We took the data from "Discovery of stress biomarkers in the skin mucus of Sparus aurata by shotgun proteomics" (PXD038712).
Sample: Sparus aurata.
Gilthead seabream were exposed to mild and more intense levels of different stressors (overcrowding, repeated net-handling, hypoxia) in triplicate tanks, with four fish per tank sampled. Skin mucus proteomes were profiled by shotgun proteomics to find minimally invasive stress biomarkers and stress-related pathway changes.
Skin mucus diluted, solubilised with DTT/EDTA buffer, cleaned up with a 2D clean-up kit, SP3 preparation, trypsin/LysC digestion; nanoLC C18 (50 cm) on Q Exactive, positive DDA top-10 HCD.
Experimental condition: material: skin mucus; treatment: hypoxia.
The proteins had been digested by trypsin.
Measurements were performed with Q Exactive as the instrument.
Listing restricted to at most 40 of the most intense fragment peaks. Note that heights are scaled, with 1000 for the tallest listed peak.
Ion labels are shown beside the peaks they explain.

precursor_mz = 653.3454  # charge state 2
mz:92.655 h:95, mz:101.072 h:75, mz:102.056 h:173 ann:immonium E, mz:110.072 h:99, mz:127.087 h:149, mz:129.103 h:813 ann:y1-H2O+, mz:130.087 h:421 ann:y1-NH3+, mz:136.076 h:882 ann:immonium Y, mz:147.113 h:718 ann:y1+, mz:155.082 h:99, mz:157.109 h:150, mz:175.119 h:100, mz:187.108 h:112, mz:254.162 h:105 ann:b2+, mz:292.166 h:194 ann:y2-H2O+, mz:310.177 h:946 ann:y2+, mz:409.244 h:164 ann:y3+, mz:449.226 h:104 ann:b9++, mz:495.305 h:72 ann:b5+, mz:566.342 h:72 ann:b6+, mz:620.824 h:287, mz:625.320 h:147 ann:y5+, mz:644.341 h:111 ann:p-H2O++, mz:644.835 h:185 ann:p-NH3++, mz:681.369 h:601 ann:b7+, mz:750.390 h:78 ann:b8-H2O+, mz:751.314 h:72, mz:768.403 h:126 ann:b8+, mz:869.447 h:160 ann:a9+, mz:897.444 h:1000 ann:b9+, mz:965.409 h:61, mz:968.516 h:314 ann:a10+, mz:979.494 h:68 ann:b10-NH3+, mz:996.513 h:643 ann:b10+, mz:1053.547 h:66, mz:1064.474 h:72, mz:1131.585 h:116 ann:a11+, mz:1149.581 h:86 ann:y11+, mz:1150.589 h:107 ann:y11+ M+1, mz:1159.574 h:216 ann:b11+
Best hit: RPAVAADSEVYK - 0.99
Molecular formula: C57H92N16O19
Calculated mass: 1304.6725 Da
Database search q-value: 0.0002
Protein match: PDZ and LIM domain 1 (elfin) (PDLIM1, A0A671XU00)
Location: 183-194
Protein's organism: Sparus aurata
Measured neutral mass: 1304.676 Da
Residues whose order the peaks leave open: A3-A5